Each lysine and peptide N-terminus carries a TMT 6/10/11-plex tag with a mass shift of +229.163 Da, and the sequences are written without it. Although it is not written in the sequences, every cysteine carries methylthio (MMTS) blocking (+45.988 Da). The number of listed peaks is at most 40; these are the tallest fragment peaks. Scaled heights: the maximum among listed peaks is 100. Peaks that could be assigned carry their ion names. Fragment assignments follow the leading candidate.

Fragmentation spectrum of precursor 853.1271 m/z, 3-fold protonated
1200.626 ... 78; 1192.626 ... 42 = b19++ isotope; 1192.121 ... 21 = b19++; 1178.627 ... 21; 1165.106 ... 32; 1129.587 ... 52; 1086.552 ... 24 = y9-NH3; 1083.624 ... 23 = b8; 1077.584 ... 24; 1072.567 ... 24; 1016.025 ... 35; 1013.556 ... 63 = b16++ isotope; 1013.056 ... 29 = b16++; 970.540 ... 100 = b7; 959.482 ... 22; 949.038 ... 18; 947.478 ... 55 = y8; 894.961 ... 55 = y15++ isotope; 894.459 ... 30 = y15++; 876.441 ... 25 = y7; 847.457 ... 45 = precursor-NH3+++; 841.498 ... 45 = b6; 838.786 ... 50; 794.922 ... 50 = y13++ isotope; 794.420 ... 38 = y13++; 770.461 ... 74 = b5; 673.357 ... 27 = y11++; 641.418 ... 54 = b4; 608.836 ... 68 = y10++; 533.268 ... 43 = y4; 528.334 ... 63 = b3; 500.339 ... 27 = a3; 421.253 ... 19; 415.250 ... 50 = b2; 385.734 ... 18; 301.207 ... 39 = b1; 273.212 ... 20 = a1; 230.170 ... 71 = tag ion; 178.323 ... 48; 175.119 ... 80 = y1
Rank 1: ANLLQ(deam)AEIEELRATLEQTER (0.99)
Mods: deamidation on Q5; Backbone bonds with an ion: 14 of 19; Measured neutral mass: 2556.359 Da; Residues whose order the peaks leave open: L11-R12, T14-E16, Q17-E19

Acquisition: The sample was prepared from Mus musculus. Experimental condition: strain: C57BL/6J; material: quadriceps muscle; extract: TiO2 phosphopeptide enrichment (acetyl-lysine flow-through); sex: male; mixed groups: young, aged, aged + Corylin, pooled reference. The proteins were cleaved with trypsin. The experiment used Orbitrap Fusion Lumos as its mass spectrometer.